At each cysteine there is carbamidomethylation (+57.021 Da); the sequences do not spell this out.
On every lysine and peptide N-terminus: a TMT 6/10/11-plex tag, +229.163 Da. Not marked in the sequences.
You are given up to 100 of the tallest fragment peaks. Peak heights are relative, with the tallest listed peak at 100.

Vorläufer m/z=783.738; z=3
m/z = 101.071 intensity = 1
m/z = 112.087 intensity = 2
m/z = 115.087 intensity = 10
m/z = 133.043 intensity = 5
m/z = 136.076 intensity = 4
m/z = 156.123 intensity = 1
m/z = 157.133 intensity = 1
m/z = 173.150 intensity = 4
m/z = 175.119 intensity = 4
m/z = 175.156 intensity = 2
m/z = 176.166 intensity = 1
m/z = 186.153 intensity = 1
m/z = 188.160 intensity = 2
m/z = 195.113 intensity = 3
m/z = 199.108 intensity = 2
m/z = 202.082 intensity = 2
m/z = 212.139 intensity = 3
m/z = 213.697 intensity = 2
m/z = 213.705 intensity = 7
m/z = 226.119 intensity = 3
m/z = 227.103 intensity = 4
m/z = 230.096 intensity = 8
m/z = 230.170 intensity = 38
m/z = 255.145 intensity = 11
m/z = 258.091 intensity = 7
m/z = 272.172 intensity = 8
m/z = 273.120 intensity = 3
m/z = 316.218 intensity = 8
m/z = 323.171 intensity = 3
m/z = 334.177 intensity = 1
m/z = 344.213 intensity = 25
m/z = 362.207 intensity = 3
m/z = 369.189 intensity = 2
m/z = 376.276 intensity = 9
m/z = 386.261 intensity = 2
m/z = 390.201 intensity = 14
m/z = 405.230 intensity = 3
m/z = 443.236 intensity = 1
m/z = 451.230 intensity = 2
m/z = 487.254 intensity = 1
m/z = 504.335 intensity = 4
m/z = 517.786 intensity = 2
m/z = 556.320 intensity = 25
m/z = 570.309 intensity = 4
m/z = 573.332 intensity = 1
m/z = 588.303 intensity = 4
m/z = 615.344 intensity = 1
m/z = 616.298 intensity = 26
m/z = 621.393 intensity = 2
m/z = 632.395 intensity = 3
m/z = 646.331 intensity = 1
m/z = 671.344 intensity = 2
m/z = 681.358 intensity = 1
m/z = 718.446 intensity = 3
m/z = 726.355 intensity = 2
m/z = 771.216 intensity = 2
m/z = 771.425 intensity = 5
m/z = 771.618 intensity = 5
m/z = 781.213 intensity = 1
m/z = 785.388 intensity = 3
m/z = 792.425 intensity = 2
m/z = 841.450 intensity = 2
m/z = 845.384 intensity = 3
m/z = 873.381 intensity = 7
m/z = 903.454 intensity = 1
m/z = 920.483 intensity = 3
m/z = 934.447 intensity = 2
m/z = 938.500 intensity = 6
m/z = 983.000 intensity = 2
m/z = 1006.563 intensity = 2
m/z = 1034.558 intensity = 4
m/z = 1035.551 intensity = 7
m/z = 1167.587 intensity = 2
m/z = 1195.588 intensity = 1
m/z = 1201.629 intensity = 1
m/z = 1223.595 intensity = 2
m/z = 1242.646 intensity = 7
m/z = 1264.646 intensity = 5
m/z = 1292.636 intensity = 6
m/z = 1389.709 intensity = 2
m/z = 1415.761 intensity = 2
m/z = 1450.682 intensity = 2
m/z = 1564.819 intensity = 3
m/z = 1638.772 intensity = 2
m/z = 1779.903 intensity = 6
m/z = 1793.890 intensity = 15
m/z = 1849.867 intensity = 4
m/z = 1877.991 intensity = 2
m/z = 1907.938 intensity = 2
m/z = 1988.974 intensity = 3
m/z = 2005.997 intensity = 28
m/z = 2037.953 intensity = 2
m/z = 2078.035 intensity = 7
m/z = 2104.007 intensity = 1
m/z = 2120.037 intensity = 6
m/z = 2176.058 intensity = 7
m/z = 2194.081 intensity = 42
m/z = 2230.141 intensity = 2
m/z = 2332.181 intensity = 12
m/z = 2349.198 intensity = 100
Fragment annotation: 175.119: y1 +R | 272.172: y2 +P | 443.236: y4 +GN | 556.320: y5 +L | 671.344: y6 +D | 785.388: y7 +N | 1415.761: y10 +CLK | 1779.903: y13 +SNY | 2005.997: y15 +PE | 344.213: b1 +N | 570.309: b3 +PE | 934.447: b6 +SNY | 1564.819: b9 +CLK | 1793.890: b11 +ND | 2078.035: b14 +LGN | 255.145: y2-NH3 | 369.189: y3-NH3 | 1988.974: y15-NH3 | 316.218: a1 | 2349.198: parent | 112.087: immonium R-NH3 | 133.043: immonium C(cam) | 136.076: immonium Y | 230.170: whole tag
Call: NPESNYCLKNDLGNPR (99%)
Mods: only the fixed ones; Elemental formula: C94[13C]8H163N27[15N]2O32S; Calculated mass: 2348.1949 Da; Intensity explained: 49%; Backbone bonds with an ion: 9 of 15

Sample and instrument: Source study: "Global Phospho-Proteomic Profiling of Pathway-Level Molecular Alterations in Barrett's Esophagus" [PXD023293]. Organism(s): Homo sapiens. Digestion: trypsin. Measured on Q Exactive HF-X. Multiply charged fragments may be listed at their singly charged m/z, since the data were charge-deconvoluted.